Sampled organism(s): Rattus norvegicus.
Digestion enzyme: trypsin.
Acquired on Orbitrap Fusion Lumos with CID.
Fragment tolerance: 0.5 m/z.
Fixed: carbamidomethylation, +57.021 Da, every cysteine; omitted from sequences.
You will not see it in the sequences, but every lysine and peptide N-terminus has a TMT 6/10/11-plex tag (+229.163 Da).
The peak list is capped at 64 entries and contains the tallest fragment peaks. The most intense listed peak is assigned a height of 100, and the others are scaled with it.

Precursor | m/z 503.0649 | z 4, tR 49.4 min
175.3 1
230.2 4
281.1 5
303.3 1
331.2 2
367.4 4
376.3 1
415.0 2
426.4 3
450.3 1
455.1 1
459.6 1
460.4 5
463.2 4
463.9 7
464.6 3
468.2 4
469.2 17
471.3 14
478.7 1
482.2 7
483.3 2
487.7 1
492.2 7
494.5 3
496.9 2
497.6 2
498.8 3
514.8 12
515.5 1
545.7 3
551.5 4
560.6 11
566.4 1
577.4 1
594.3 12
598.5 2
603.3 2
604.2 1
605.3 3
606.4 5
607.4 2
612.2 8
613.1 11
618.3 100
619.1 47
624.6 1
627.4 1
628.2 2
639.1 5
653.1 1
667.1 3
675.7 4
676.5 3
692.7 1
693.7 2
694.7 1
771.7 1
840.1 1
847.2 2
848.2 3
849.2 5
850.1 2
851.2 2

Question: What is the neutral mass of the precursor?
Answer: Applying (m/z − 1.00728) × 4 yields 2008.230 Da.

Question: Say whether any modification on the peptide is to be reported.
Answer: The answer is no.

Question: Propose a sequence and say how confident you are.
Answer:
1. THHQKGEKK (99%)

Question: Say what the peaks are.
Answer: y6+++ = 469.2, y7+++ = 514.8, y8+++ = 560.6, y4++ = 460.4, b2 = 468.2, b3 = 605.3

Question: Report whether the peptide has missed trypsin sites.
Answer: Number missed: 2, directly after K5 and K8.

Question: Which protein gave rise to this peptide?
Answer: Ribosome-binding protein 1 (Rrbp1, F1M853), residues 52 to 60 (other genes whose proteins hold it: 1).

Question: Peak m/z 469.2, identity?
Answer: You are looking at y6+++ at m/z 469.2, which corresponds to the last 6 residues (QKGEKK), charge 3+.

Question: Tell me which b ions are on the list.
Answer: b2 and b3.